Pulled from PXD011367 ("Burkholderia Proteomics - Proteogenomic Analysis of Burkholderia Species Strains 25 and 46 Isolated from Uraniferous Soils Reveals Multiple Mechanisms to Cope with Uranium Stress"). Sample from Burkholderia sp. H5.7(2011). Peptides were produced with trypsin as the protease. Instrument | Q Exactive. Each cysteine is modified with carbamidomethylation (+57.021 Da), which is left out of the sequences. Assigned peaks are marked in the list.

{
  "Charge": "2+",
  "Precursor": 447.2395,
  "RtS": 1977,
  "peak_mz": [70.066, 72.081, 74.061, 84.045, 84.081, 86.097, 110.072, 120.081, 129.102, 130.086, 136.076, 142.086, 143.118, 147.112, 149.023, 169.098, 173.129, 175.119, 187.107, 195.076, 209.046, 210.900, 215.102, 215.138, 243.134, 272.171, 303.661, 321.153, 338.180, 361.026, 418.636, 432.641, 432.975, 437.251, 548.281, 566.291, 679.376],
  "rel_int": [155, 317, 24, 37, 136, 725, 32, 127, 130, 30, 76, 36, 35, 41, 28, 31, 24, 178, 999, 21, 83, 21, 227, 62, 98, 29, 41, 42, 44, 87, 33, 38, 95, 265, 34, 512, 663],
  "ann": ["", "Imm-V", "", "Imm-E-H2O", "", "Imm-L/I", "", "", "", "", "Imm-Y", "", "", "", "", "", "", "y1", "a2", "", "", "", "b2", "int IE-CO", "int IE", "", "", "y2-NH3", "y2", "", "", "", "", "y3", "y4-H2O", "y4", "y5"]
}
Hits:
1. DVIEVYR: 0.99
Chemical formula: C40H64N10O13
Matched intensity: 77%
Backbone bonds with an ion: 5 of 6
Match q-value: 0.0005
Measured neutral mass: 892.464 Da
Order not shown by the fragments: D1-V2